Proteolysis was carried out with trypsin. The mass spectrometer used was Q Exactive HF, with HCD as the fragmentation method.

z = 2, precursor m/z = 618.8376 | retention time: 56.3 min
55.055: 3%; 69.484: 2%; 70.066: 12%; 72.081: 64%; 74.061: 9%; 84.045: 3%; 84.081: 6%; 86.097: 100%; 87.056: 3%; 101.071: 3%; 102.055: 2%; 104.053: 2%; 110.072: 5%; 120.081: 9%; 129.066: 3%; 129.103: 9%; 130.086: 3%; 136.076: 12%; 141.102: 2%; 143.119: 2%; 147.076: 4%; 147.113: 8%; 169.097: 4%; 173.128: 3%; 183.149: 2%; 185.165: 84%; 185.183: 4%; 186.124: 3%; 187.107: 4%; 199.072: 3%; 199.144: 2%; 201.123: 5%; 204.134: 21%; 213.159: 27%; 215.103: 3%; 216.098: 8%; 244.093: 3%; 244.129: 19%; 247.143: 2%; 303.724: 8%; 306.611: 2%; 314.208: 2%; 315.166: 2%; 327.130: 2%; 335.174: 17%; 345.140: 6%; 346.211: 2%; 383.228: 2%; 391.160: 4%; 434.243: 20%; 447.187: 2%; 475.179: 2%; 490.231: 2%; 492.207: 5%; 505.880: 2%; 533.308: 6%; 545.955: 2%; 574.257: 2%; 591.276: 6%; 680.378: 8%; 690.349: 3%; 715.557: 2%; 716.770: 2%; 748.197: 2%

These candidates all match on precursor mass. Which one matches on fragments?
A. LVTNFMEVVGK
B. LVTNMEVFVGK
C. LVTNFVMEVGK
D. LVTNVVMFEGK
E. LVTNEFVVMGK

E, sequence LVTNEFVVMGK.

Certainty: confident
Ion assignments: imm. L/I (86.097) | a(2) (185.165) | imm. V (72.081) | b(2) (213.159) | y(2) (204.134) | y(4) (434.243) | y(3) (335.174) | y(1)-H2O (129.103) | imm. F (120.081) | imm. T (74.061) | y(1) (147.113) | int. TN (216.098) | y(6) (680.378) | int. TNE (345.140) | imm. K-NH3 (84.081) | y(5) (533.308) | int. TNEF (492.207) | int. VT (201.123) | y(2)-NH3 (187.107) | int. NEF (391.160) | imm. E-H2O (84.045) | int. NE (244.093) | y(2)-H2O (186.124) | int. VT-CO (173.128) | imm. N (87.056) | y(1)-NH3 (130.086) | int. FVV (346.211) | imm. E (102.055) | int. NEFV (490.231) | int. VV (199.144) | b(3) (314.208) | imm. M (104.053) | int. FV (247.143) | int. TNE-H2O (327.130) | int. VTN (315.166)